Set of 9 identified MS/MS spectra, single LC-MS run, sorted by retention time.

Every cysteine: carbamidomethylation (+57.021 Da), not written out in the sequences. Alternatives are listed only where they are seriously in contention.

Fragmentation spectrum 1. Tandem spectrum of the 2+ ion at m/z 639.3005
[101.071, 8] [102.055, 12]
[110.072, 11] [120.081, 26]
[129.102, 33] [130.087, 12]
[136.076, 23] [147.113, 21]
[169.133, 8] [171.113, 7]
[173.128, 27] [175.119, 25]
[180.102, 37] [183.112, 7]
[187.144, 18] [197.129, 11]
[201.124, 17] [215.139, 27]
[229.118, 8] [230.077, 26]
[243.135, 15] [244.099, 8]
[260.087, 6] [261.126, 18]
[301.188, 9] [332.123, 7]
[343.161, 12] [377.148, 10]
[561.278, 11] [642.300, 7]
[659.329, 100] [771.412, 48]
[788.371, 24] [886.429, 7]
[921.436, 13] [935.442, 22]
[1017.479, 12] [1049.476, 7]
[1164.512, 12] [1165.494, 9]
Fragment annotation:
  659.329 y5
  120.081 imm(F)
  175.119 y1
  788.371 y6
  935.442 y7
  201.124 a2
  102.055 imm(E)
  1164.512 y9
  343.161 b3
  377.148 int. N[Deamidated]NF
  229.118 b2
  1049.476 y8
  642.300 y5-NH3
Candidate: IN[Deamidated]NFEPNCLR (confident, 99%)
Molecular formula: C54H84N16O18S
Organism: Homo sapiens

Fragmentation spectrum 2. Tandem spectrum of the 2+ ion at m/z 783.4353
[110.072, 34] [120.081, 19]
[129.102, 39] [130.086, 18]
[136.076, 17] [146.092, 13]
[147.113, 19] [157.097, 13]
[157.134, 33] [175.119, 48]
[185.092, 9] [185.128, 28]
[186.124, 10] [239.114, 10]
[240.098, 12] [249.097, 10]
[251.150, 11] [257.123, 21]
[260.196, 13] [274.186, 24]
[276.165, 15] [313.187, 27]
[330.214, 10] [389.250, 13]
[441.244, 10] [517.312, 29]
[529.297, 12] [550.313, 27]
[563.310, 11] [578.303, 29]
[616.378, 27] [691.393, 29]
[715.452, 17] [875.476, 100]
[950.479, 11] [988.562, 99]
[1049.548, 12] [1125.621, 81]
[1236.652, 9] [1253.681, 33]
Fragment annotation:
  875.476 y7
  988.562 y8
  1125.621 y9
  175.119 y1
  110.072 imm(H)
  1253.681 y10
  157.134 a2
  517.312 y4
  578.303 b5
  691.393 b6
  185.128 b2
  313.187 b3
  550.313 a5
  616.378 y5
  257.123 int. QQ
  715.452 y6
  276.165 y2
  389.250 y3
  1049.548 b9
  251.150 int. HL
  950.479 b8
  563.310 y9++
  441.244 b4
  1236.652 y10-NH3
Candidate: ALQQHLCVVQLTR (confident, 99%)
Molecular formula: C67H116N22O19S
Organism: Homo sapiens

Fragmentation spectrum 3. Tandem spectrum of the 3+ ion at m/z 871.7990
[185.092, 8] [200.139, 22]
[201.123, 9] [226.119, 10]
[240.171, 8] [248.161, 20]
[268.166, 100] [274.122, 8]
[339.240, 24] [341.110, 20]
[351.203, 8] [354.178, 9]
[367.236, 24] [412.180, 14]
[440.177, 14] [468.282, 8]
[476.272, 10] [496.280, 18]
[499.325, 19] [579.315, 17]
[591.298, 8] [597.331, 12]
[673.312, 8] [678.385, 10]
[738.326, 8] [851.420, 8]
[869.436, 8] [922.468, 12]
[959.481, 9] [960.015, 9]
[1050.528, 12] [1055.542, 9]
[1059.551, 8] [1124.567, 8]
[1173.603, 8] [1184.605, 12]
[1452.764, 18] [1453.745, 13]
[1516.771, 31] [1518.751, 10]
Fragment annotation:
  268.166 b3
  1516.771 y13
  367.236 b4
  339.240 a4
  200.139 int. AK
  248.161 y2
  496.280 b5
  1452.764 y13-CH4SO
  579.315 b6-H2O
  922.468 y8
  1050.528 y9
  597.331 b6
  226.119 int. PQ
  476.272 y4
  678.385 b7-H2O
  201.123 int. TV
  354.178 int. PQQ
  738.326 y6
  240.171 a3
  1059.551 y19++
  851.420 y7
  468.282 a5
  1173.603 y21++
  591.298 y5
Candidate: PAVVETVTTAKPQQIQALM[Oxidation]DEVTK (confident, 99%)
Molecular formula: C113H193N29O39S
Organism: Homo sapiens

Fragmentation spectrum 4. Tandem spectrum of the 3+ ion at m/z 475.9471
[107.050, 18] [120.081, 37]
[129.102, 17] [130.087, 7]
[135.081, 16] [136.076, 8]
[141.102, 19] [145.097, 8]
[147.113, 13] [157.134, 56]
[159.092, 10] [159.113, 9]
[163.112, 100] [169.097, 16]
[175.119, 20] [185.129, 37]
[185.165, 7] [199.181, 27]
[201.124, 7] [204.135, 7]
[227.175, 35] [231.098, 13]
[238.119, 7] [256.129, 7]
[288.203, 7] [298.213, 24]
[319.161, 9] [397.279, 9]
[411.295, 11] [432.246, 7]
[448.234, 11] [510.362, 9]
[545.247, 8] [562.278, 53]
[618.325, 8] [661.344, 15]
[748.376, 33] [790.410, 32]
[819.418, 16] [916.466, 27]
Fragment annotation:
  157.134 a2
  562.278 y4
  185.129 b2
  227.175 int. LL
  748.376 y6
  199.181 int. LL-CO
  916.466 y8
  298.213 b3
  175.119 y1
  141.102 int. PA-CO
  819.418 y7
  169.097 int. PA
  661.344 y5
  411.295 b4
  448.234 y3
  510.362 b5
  545.247 y4-NH3
  288.203 y2
  238.119 int. PAS-H2O
  256.129 int. PAS
Candidate: ALLLVPASVNCLR (confident, 99%)
Molecular formula: C63H112N18O17S
Organism: Homo sapiens

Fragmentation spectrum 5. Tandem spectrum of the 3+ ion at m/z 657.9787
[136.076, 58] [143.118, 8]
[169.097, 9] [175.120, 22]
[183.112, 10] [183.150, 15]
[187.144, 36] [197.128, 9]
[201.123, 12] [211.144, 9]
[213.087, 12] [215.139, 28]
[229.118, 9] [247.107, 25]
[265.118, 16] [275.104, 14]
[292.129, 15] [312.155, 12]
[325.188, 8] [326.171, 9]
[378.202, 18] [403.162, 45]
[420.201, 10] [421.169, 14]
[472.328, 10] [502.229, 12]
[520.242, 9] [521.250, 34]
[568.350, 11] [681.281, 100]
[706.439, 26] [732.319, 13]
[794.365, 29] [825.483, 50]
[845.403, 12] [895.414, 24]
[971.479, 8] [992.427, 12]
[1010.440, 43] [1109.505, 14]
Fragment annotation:
  681.281 y5
  136.076 imm(Y)
  403.162 b3-H2O
  1010.440 y8
  187.144 int. TI-CO
  521.250 y4
  794.365 y6
  215.139 int. TI
  895.414 y7
  175.120 y1
  265.118 a2
  292.129 int. YQ
  275.104 b2-H2O
  1109.505 y9
  421.169 b3
  732.319 b6-H2O
  502.229 b4-H2O
  845.403 b7-H2O
  201.123 int. VE-CO
  992.427 y8-H2O
  420.201 y3
  197.128 int. TI-H2O
  229.118 int. VE
  520.242 b4
Candidate: EYQVETIVDTLCTNMR (confident, 99%)
Molecular formula: C82H134N22O30S2
Organism: Homo sapiens

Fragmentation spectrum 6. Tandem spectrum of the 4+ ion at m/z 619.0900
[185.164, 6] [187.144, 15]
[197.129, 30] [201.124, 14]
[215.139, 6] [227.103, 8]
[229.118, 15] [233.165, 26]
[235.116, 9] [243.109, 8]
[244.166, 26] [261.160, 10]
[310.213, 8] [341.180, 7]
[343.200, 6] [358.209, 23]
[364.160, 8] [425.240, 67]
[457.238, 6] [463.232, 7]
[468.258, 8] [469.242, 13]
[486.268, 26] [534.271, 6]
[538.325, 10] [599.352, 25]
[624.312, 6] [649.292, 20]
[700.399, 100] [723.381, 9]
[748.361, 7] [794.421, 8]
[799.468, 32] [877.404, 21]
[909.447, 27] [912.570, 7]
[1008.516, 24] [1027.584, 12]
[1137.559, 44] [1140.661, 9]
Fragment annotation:
  700.399 y6
  425.240 int. VEPV
  1137.559 b10
  799.468 y7
  197.129 int. PV
  909.447 b8
  486.268 y4
  233.165 a2
  244.166 y2
  599.352 y5
  1008.516 b9
  358.209 b3
  649.292 int. PHEVAD
  229.118 int. EV
  187.144 int. TI-CO
  201.124 int. VT
  469.242 y4-NH3
  1027.584 y9
  261.160 b2
  538.325 int. PVLDL
  723.381 b6
  1140.661 y10
  227.103 int. EP
  468.258 y4-H2O
  364.160 int. PHE
  243.109 int. QN
  794.421 b7
  310.213 int. PVL
  463.232 int. PHEV
  341.180 y3-NH3
  534.271 int. PHEVA
  215.139 int. TI
  624.312 b5
  457.238 int. TIQN
  343.200 int. TIQ
Candidate: LFPHEVADVEPVLDLVTIQNPK (confident, 99%)
Molecular formula: C114H181N27O34
Organism: Homo sapiens

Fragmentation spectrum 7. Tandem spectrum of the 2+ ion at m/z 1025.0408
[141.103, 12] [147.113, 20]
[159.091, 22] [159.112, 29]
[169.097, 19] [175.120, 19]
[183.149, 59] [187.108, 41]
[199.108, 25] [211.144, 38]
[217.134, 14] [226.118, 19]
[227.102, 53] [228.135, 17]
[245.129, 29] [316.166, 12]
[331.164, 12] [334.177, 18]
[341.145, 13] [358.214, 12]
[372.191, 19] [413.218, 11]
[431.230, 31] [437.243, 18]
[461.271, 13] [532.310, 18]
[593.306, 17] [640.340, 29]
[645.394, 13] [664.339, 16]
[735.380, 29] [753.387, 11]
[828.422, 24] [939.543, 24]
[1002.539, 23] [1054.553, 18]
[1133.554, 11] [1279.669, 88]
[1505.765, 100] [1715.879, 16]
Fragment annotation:
  1505.765 y13
  1279.669 y11
  183.149 int. PL-CO
  227.102 int. PE
  187.108 b2
  211.144 int. PL
  431.230 b4
  245.129 int. FP
  640.340 y11++
  159.112 a2
  199.108 int. PE-CO
  147.113 y1
  226.118 int. PQ
  169.097 b2-H2O
  532.310 y5
  334.177 b3
  437.243 int. PLPE
  1054.553 y9
  228.135 int. QV
  217.134 int. FP-CO
  461.271 y4
  645.394 y6
  341.145 int. PQD
  316.166 b3-H2O
  358.214 int. FPL
  753.387 y13++
  413.218 b4-H2O
Candidate: SVFPLPEPQDFFLASQVK (confident, 99%)
Molecular formula: C98H145N21O27
Organism: Homo sapiens

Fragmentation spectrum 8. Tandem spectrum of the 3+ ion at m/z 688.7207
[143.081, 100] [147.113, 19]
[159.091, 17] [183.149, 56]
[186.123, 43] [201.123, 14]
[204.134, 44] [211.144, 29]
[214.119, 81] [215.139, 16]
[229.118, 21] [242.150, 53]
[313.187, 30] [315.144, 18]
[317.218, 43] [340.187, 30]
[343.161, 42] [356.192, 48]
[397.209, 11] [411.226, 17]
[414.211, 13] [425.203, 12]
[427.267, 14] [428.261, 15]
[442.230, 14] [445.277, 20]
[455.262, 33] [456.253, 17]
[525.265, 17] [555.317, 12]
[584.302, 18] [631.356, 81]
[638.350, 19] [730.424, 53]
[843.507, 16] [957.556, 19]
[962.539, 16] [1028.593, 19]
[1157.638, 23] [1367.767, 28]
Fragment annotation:
  143.081 b1
  214.119 int. VN
  631.356 y5
  183.149 int. LP-CO
  242.150 b2
  730.424 y6
  356.192 b3
  204.134 y2
  317.218 y3
  186.123 y2-H2O
  343.161 int. NVE
  455.262 b4
  340.187 int. ELP
  313.187 int. VNV
  211.144 int. LP
  1367.767 y12
  1157.638 y10
  229.118 int. VE
  445.277 y4
  638.350 int. PIEANL
  957.556 y8
  1028.593 y9
  147.113 y1
  584.302 b5
  315.144 int. WQ
  159.091 imm(W)
  411.226 int. PIEA
  525.265 int. PIEAN
  843.507 y7
  201.123 int. VE-CO
  427.267 y4-H2O
  442.230 int. VNVE
  414.211 int. VWQ
Candidate: [Carbamyl]-VVNVELPIEANLVWQLGK (confident, 99%)
Molecular formula: C95H154N24O27
Organism: Homo sapiens

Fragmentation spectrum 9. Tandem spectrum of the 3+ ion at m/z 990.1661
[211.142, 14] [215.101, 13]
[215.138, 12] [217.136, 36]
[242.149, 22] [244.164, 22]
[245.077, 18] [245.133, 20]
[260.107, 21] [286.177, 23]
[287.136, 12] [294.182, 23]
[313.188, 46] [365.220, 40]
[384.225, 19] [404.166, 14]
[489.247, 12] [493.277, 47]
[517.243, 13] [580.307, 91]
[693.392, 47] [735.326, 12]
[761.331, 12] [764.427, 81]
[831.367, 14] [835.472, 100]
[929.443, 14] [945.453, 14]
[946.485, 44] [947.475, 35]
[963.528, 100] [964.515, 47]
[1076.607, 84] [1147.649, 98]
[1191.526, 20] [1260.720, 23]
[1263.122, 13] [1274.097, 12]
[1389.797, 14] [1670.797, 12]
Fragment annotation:
  835.472 y8
  963.528 y9
  1147.649 y11
  580.307 y5
  1076.607 y10
  764.427 y7
  693.392 y6
  493.277 y4
  313.188 int. AIQ
  946.485 y9-NH3
  365.220 y3
  217.136 a2
  947.475 b9
  1260.720 y12
  294.182 y2
  242.149 int. IQ
  245.133 b2
  1191.526 b11
  384.225 int. AIQA
  245.077 int. DE
  831.367 b8-NH3
  929.443 b9-H2O
  1389.797 y13
  215.101 int. VD
  287.136 int. SQA
  215.138 int. TL
  735.326 b7
Candidate: IMSGNMTLVDELSGMQ[Deamidated]LAIQAAISQAFK (probable, 95%)
Molecular formula: C128H214N32O42S3
Organism: Homo sapiens

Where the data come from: Species sampled: Homo sapiens. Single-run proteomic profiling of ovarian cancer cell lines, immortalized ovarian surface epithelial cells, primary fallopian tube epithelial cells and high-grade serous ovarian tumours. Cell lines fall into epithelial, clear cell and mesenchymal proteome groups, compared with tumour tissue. Experimental condition: material: cell line; strain: JHOS4. The peptides come from proteins digested with trypsin. The fragmentation method was HCD.